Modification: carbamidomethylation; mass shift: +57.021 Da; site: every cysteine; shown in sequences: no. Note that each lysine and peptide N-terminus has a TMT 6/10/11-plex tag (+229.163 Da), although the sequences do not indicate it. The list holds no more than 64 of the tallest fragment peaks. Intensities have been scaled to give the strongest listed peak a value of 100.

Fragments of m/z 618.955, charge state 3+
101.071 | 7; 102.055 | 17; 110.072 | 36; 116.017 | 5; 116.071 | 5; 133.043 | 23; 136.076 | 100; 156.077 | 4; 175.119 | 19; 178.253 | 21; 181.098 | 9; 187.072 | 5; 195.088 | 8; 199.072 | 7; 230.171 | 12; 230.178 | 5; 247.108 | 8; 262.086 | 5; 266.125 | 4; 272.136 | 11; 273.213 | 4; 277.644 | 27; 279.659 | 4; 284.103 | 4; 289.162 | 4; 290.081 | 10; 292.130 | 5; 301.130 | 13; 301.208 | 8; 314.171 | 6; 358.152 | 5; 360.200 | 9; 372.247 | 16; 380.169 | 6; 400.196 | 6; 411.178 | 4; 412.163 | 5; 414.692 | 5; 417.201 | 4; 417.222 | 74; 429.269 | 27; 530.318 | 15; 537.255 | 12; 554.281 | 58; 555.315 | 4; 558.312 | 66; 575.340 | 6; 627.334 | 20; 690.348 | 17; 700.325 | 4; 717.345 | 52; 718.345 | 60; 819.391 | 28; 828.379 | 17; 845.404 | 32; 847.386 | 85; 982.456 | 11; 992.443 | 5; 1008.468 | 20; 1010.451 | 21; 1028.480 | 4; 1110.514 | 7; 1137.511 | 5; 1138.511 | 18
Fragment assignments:
y1 +R	175.12
y2 +N	289.16
y3 +A	360.20
y4 +G	417.22
y5 +H	554.28
y5²⁺	277.64
y6 +Y	717.35
y7 +Q	845.40
y8 +Y	1008.47
y9 +E	1137.51
b1 +A	301.21
b2 +A	372.25
b3 +G	429.27
b4 +E	558.31
b5 +C	718.35
b6 +E	847.39
b7 +Y	1010.45
b8 +Q	1138.51
y2-NH3	272.14
y4-NH3	400.20
y5-NH3	537.26
y7-NH3	828.38
y7-NH3²⁺	414.69
b5-H2O	700.33
b7-H2O	992.44
a1	273.21
a4	530.32
a5	690.35
a6	819.39
a7	982.46
a8	1110.51
internal GE	187.07
internal HG	195.09
internal EC-CO	262.09
internal HGA	266.13
internal EC	290.08
internal YQ	292.13
internal YH	301.13
internal YHG	358.15
internal HGAN	380.17
immonium Q	101.07
immonium E	102.06
immonium H	110.07
immonium C(cam)	133.04
immonium Y	136.08
cleaved tag	230.17
Match: AAGECEYQYHGANR
P(correct): 0.99
Monoisotopic mass: 1853.8318 Da
Share of listed intensity explained: 89%
Bond coverage: 13 of 13
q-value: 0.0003
From protein: succinate dehydrogenase (Dhaf_0744, B8FW22)
Protein positions: 370-383
Protein's organism: Desulfitobacterium hafniense
Observed mass: 1853.843 Da
Residues whose order the peaks leave open: none

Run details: The specimen is from Desulfitobacterium hafniense DCB-2. Recorded for this sample: strain: DCB-2; material: cells; extract: OFF-Gel peptide fraction; fraction: 05. Proteolysis was carried out with trypsin. Instrument: Orbitrap Fusion Lumos (fragmentation by HCD).